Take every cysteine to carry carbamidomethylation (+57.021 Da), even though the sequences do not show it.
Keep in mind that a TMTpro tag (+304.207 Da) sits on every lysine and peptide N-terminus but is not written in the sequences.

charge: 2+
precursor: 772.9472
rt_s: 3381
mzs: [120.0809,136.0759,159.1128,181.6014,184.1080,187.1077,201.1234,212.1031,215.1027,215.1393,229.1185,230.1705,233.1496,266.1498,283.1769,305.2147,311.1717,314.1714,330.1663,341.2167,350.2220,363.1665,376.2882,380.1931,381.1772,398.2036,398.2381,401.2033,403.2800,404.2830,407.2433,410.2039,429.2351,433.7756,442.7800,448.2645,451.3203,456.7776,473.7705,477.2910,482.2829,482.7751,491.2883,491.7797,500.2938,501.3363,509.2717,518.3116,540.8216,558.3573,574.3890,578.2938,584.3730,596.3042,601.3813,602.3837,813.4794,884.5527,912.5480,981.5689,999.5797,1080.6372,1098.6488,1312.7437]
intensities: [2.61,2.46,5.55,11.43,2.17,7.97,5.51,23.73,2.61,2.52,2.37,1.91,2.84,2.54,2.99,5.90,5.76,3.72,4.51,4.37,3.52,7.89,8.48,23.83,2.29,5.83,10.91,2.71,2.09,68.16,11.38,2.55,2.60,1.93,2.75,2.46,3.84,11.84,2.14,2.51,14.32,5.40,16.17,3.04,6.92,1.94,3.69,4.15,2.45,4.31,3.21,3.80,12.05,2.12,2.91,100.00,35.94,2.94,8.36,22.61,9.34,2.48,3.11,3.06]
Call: VPTPNVSVVDLT
Match probability: 0.99
Modified residues: only the fixed ones; Calculated mass: 1543.8782 Da; Precursor mass error: +1.1 ppm; Intensity explained: 68%; Cleavages seen: 8 of 11; Precursor neutral mass: 1543.880 Da; Peptide ends: one end was not made by the enzyme; Order not fixed by the main ion series: P4-N5, V9-D10, L11-T12
Peak annotations: 233.1496: y2 +LT | 404.2830: b1 +V | 501.3363: b2 +P | 602.3837: b3 +T | 813.4794: b5 +PN | 912.5480: b6 +V | 999.5797: b7 +S | 1098.6488: b8 +V | 1312.7437: b10 +VD | 215.1393: y2-H2O | 330.1663: y3-H2O | 429.2351: y4-H2O | 584.3730: b3-H2O | 981.5689: b7-H2O | 1080.6372: b8-H2O | 376.2882: a1 | 574.3890: a3 | 884.5527: a6 | 159.1128: internal VS-CO | 184.1080: internal PN-CO | 187.1077: internal VS | 201.1234: internal DL-CO | 212.1031: internal PN | 215.1027: internal VD | 229.1185: internal DL | 311.1717: internal PNV | 314.1714: internal VVD | 398.2036: internal PNVS | 401.2033: internal SVVD | 410.2039: internal PTPN | 509.2717: internal PTPNV | 596.3042: internal PTPNVS | 305.2147: whole tag

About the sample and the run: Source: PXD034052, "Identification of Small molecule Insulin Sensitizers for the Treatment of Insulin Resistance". Sample species: Mus musculus. The study develops a luminescence-based high-throughput assay for GLUT4 translocation and identifies a small-molecule insulin sensitizer that acts through Unc119 proteins, independently of PPAR. Proteomics samples were TMTpro 16-plex labelled, pooled and fractionated, so each run holds a mix of conditions. Sample conditions: multiplex: pooled TMTpro-16plex channels of mixed experimental conditions. Proteins were digested with trypsin. Acquisition: HCD on Orbitrap Eclipse.